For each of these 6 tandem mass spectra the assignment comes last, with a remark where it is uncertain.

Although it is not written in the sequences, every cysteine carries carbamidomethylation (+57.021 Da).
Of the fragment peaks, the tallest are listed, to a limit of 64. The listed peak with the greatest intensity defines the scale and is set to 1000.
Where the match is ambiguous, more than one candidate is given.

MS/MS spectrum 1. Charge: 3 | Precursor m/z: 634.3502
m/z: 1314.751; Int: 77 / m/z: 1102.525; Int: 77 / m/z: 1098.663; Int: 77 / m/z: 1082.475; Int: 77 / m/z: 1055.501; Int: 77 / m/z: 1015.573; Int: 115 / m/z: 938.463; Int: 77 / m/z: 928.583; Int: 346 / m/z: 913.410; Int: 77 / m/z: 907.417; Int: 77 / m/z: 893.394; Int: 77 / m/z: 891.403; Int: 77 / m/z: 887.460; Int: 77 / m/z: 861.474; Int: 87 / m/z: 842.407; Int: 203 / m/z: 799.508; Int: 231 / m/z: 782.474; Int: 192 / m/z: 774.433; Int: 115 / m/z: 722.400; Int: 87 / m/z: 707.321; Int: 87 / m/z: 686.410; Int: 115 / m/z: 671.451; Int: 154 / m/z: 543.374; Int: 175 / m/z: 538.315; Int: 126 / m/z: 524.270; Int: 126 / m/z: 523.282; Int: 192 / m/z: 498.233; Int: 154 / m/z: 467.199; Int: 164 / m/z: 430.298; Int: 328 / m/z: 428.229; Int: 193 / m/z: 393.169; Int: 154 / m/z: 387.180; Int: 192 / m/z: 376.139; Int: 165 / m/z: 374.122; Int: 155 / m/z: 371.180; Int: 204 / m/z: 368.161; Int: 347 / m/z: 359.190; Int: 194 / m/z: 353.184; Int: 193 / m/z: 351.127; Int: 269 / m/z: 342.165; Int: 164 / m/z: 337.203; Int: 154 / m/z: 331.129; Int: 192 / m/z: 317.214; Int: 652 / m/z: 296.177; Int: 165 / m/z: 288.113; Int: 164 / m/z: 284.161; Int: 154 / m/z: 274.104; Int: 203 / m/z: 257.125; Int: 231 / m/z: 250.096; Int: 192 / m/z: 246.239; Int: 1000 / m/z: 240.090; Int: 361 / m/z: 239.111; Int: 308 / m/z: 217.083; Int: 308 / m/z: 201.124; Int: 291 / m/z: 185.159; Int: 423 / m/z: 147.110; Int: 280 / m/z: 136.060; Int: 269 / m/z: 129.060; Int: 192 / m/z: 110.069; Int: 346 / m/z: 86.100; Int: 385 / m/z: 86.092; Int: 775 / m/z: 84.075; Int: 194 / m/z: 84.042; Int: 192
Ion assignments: 147.110 (y1 +K), 317.214 (y3 +GL), 430.298 (y4 +L), 671.451 (y6 +QL), 799.508 (y7 +Q), 1098.663 (y10 +GLE), 1314.751 (y12 +SE), 387.180 (b4), 1102.525 (b11), 782.474 (y7-NH3), 359.190 (a4)
Best match: LGDTSLSEGLEQQLLGLK, 0.90

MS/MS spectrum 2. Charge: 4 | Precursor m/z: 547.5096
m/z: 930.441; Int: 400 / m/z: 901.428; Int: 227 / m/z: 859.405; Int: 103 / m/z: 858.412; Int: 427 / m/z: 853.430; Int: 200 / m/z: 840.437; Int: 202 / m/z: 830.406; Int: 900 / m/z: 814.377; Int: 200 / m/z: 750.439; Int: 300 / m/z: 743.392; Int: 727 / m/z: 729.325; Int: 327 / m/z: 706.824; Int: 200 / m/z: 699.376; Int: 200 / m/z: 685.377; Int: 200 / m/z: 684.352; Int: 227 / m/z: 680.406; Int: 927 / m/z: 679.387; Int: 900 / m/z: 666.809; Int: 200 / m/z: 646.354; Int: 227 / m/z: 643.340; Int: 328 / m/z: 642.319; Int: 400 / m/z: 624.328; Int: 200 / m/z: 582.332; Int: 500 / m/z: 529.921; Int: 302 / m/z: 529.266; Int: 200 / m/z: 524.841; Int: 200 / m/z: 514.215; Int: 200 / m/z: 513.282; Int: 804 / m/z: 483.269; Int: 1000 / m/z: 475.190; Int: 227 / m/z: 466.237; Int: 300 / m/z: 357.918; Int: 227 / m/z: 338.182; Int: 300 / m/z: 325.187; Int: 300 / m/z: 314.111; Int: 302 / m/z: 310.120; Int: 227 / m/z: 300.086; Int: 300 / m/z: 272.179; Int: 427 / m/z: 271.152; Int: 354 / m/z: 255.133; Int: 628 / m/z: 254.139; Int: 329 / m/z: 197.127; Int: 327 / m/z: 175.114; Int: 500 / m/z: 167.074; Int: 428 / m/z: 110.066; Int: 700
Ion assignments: 272.179 (y2 +PR), 743.392 (y6), 529.266 (y9²⁺ +DQA), 271.152 (b2 +NR), 513.282 (b4 +LE), 642.319 (b5 +E), 858.412 (b7 +SE), 483.269 (y4-CH4SO), 830.406 (a7)
Best match: NRLEESEASNDQAPVQM(+15.99)PR, 0.90

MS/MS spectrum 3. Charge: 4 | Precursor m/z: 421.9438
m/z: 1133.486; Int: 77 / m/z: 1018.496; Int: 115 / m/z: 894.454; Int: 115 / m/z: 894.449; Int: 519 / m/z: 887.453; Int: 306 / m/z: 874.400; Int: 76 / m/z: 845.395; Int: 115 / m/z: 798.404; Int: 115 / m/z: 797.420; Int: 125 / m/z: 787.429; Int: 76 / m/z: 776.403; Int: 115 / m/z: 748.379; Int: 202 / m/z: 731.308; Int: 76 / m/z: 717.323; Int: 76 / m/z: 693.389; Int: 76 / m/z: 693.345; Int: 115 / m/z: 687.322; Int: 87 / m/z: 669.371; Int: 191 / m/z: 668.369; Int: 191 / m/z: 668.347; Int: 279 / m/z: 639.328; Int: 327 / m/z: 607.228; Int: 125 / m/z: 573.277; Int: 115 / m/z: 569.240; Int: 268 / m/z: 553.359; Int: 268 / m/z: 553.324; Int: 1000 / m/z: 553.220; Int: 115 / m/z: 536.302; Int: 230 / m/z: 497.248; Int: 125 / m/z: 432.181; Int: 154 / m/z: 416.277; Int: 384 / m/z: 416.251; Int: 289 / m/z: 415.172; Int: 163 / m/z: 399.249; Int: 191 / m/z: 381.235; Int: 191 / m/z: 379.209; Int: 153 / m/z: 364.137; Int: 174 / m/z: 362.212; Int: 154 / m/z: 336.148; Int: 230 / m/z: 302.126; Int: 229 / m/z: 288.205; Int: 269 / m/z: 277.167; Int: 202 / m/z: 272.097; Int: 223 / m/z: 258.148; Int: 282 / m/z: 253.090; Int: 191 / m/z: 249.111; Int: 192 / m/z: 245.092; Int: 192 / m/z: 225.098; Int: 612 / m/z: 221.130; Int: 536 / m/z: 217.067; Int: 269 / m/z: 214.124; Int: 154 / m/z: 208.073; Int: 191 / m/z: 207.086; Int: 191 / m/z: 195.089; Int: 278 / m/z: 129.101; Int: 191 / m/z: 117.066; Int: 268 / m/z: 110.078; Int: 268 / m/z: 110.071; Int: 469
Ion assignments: 288.205 (y2 +LR), 553.324 (y4 +HQ), 277.167 (y4²⁺), 668.347 (y5 +D), 894.449 (y7 +PE), 536.302 (y4-NH3), 379.209 (int. HQL), 110.071 (immonium H)
Best match: M(+15.99)NFSHGTPEDHQLR, 0.90

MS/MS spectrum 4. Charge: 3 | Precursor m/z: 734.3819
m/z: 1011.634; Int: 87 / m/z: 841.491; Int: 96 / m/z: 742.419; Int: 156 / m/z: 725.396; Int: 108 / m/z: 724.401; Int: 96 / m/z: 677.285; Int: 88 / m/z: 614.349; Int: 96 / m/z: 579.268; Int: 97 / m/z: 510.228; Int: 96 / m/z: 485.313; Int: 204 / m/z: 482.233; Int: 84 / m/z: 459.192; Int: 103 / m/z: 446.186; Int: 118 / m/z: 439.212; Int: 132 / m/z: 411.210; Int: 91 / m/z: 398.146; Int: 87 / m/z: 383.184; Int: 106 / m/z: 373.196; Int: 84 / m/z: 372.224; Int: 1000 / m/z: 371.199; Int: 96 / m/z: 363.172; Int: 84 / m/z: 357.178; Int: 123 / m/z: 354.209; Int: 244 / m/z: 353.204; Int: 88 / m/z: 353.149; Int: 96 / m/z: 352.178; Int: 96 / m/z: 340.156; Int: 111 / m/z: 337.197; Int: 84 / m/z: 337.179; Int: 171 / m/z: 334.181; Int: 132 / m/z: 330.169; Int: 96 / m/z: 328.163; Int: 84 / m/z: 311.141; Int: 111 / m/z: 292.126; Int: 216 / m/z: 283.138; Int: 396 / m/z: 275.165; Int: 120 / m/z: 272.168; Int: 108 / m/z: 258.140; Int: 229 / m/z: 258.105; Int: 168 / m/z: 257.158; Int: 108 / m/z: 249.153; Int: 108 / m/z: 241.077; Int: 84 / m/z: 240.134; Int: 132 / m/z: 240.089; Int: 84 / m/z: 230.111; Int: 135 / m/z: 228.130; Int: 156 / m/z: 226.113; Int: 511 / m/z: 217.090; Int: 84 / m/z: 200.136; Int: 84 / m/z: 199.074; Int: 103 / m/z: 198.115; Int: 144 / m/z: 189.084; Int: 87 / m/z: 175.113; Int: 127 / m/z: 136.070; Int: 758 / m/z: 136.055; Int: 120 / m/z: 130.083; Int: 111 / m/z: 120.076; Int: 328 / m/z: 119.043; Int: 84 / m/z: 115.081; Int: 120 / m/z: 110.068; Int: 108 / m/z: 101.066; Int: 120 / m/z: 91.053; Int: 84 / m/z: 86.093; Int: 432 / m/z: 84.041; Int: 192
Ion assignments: 372.224 (y3 +PQK), 485.313 (y4 +I), 614.349 (y5 +E), 742.419 (y6 +Q), 841.491 (y7 +V), 311.141 (b2 +FY), 510.228 (b4 +QA), 258.140 (y2-NH3), 724.401 (y6-H2O), 725.396 (y6-NH3), 579.268 (b5-H2O), 411.210 (a3), 330.169 (int. SEL), 334.181 (int. LYG), 357.178 (int. VQE), 363.172 (int. YQA)
Best match: FYQASTSELYGLVQEIPQK, 0.90

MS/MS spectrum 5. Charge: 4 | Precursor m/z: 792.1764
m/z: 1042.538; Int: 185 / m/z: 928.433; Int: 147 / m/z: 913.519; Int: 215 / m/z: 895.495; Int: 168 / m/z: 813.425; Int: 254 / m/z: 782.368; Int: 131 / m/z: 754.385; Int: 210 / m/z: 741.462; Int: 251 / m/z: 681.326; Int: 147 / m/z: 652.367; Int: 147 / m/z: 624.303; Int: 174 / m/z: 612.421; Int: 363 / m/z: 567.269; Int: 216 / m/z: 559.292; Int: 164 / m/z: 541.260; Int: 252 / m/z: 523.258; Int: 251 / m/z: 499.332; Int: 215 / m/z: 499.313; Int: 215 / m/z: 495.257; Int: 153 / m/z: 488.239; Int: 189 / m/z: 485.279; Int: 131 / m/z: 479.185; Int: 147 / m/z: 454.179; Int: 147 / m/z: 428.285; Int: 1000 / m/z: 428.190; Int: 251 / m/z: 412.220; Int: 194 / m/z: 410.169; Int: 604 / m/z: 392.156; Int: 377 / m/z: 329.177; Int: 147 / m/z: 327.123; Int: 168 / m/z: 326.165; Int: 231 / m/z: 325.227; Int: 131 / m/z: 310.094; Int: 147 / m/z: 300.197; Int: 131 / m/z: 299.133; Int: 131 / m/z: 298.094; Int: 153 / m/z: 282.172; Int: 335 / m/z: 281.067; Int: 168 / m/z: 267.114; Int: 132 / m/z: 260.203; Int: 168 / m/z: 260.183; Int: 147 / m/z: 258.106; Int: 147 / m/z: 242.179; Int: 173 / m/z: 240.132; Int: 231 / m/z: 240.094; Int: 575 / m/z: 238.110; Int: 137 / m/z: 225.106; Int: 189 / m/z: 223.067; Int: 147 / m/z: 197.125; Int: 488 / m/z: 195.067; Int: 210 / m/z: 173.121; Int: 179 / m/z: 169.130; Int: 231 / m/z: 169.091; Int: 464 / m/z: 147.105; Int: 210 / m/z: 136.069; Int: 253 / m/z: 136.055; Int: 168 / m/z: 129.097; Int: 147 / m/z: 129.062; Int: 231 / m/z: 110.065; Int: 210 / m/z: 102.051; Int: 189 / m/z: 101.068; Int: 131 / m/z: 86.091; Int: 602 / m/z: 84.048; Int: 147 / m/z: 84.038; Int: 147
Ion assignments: 428.285 (y4), 499.332 (y5 +A), 741.462 (y7 +EI), 913.519 (y9 +TA), 258.106 (b2 +EQ), 240.094 (b2-H2O), 541.260 (b5-H2O)
Best match: EQSTIPVITGGIGVCHIFVDETAEIAPALK, 0.30; else EQSTIPVITGGIGVCHIFVDETAELAPALK, 0.30
The sequence fits with Ile and with Leu.

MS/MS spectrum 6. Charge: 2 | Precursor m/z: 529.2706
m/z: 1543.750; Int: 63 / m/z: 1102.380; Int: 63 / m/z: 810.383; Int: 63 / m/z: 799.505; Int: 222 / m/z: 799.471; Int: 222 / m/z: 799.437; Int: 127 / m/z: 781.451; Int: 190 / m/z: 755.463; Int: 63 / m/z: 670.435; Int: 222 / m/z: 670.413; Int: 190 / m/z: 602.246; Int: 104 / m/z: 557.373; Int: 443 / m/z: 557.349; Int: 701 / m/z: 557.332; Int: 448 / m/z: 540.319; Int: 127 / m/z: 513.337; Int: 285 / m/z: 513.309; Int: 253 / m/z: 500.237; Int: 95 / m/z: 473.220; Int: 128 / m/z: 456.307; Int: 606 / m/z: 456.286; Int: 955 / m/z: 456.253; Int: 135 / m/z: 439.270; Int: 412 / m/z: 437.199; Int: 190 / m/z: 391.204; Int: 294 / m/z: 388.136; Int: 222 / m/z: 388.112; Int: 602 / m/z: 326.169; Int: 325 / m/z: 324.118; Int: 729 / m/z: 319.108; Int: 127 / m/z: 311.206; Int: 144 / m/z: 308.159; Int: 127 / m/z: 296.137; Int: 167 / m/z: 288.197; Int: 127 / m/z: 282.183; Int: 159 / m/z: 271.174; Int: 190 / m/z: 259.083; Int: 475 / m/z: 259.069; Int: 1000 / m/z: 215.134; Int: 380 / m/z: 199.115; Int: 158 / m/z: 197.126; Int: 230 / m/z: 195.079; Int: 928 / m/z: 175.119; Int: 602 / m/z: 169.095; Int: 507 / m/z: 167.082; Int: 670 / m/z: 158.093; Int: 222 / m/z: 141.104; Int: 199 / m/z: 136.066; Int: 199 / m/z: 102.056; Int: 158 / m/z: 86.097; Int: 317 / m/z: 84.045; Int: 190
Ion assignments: 175.119 (y1 +R), 288.197 (y2 +I), 456.286 (y4 +PA), 557.349 (y5 +T), 670.435 (y6 +I), 799.471 (y7 +E), 388.112 (b3 +(-17.03)-QM(+15.99)E), 602.246 (b5 +IT), 158.093 (y1-NH3), 271.174 (y2-NH3), 439.270 (y4-NH3), 540.319 (y5-NH3), 781.451 (y7-H2O), 324.118 (b3-CH4SO), 437.199 (b4-CH4SO), 84.045 (a1), 282.183 (int. PAI), 86.097 (immonium L/I), 102.056 (immonium E)
Best match: (-17.03)-QM(+15.99)EITPAIR, 0.99

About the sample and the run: Material from Klebsiella pneumoniae was analysed. Phosphoproteomics of bacteria using a phosphopeptide enrichment protocol designed to identify over 1000 phosphopeptides from a single bacterial sample, used to define serine/threonine phosphorylation motifs. Protein digestion was performed with trypsin. What were the spectra measured on? TripleTOF 5600.